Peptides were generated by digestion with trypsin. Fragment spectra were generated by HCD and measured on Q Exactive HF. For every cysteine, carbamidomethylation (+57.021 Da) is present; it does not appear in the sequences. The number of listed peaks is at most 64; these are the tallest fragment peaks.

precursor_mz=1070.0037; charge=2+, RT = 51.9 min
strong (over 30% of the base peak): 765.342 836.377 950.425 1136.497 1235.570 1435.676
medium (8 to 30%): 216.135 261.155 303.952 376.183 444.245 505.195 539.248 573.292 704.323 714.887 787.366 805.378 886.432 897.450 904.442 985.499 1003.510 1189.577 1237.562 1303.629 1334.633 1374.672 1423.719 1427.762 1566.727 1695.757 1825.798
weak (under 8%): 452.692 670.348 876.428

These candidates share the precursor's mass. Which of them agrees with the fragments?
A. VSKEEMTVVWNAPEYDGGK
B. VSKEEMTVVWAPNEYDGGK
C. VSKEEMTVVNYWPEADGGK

A, peptide VSKEEMTVVWNAPEYDGGK.

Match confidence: firm
Identified fragments: 1136.497: y10, 765.342: y7, 1235.570: y11, 950.425: y9, 836.377: y8, 1435.676: y13, 904.442: b8, 1334.633: y12, 1003.510: b9, 261.155: y3, 539.248: y5, 444.245: b4, 805.378: b7, 886.432: b8-H2O, 787.366: b7-H2O, 1566.727: y14, 216.135: SK internal, 704.323: b6, 1374.672: b12, 985.499: b9-H2O, 376.183: y4, 573.292: b5, 1189.577: b10, 1695.757: y15, 1303.629: b11, 505.195: PEYD internal